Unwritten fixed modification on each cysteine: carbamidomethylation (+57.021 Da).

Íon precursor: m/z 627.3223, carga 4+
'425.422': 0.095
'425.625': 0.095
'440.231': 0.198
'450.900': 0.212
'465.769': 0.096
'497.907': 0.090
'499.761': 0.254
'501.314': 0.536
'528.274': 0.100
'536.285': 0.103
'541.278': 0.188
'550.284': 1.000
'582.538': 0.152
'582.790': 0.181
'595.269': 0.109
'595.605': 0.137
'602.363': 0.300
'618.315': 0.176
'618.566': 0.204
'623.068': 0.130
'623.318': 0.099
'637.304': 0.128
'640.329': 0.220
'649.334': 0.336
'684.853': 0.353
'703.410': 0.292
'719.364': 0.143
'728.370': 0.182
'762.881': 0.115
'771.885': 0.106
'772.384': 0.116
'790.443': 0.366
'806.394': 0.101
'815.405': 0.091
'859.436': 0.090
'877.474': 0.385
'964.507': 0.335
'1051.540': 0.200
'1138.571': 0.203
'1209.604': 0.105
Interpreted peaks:
y4 501.314
y5 +T 602.363
y6 +T 703.410
y7 +S 790.443
y8 +S 877.474
y9 +S 964.507
y10 +S 1051.540
y11 +S 1138.571
y12 +A 1209.604
b9++ 499.761
b10++ +T 550.284
b12++ +PT 649.334
b13++ +A 684.853
b14++ +S 728.370
b15++ +S 771.885
b16++ +S 815.405
b10-H2O++ 541.278
b12-H2O++ 640.329
b14-H2O++ 719.364
b15-H2O++ 762.881
b16-H2O++ 806.394
prec-NH3++++ 623.068
prec-NH3++++ isotope 623.318
b15++ isotope 772.384
Peptide: [Carbamyl]-RRSNVSSPATPTASSSSSTTPTRK (0.90)
Modifications: carbamylation on the N-terminus
Molecular formula: C99H172N36O40
Share of listed intensity explained: 74%
Backbone bonds with an ion: 11 of 23
Source protein: TP53-binding protein 1 (TP53BP1, Q12888)
Location: 1629-1652
Taxon: Homo sapiens
Precursor neutral mass: 2505.260 Da
Residues the ladder does not order: R1-A9, P11-T12, P21-K24

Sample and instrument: Taxonomy: Homo sapiens. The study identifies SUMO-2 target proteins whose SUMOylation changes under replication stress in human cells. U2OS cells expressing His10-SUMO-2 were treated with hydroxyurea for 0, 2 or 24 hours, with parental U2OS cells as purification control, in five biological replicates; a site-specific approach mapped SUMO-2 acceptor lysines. Conditions of this sample: strain: U2OS; treatment: untreated; time: 0 h; extract: His10-SUMO-2 conjugate purification (denaturing). Enzymatic digestion was performed using trypsin. Fragmentation by HCD.